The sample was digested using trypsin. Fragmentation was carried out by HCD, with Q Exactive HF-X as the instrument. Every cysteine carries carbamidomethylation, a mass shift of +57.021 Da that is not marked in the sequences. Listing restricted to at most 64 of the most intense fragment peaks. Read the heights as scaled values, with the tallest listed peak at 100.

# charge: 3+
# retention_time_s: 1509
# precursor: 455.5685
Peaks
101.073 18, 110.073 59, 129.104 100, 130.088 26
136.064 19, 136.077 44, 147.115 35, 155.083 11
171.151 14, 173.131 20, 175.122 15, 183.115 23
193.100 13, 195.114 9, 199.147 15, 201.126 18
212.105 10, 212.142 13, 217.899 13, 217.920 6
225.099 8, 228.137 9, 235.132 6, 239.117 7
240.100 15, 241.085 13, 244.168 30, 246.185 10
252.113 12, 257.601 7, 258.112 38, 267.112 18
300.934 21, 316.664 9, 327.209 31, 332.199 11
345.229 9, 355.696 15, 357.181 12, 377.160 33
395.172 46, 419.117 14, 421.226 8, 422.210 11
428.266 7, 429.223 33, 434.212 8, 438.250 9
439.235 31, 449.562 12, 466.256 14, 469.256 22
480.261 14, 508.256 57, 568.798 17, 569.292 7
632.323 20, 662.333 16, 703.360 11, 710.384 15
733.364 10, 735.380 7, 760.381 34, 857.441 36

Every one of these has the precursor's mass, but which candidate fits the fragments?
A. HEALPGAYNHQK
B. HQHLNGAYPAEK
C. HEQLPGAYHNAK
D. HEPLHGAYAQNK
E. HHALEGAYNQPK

The answer is C, HEQLPGAYHNAK. Matched b and y ion counts: 3 for A, 2 for B, 15 for C, 3 for D and 2 for E.

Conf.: confident, 99%
Annotation: 101.07 imm Q; 110.07 imm H; 129.10 y1-H2O; 130.09 y1-NH3; 136.08 imm Y; 147.12 y1; 155.08 int(PG); 201.13 y2-NH3; 235.13 y4++; 239.12 a2; 240.10 int(EQ-H2O); 252.11 int(HN); 258.11 int(EQ); 267.11 b2; 316.66 y5++; 332.20 y3; 377.16 b3-H2O; 395.17 b3; 429.22 y8++; 449.56 parent-H2O+++; 469.26 y4; 480.26 a4; 508.26 b4; 632.32 y5; 662.33 b6; 703.36 y6; 733.36 b7; 760.38 y7; 857.44 y8